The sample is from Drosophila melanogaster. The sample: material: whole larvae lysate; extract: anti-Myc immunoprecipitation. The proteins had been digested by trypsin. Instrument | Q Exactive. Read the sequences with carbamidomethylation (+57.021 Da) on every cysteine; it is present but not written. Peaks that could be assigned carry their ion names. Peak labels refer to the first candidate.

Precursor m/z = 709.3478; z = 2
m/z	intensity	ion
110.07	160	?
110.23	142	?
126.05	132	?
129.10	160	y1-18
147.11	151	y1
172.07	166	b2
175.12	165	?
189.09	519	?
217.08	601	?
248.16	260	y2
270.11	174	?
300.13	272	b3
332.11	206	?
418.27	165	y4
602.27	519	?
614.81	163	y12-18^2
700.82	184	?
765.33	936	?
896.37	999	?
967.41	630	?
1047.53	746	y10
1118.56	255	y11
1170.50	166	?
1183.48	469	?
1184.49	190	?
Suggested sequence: GNQAGDDDVKAVTK
P(correct): 0.90
Calculated mass: 1416.6845 Da | Error: -2.4 ppm | Share of listed intensity explained: 27% | Cleavages seen: 6 of 13 | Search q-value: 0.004 | Residues the ladder does not order: G1-N2, G5-K10, A11-V12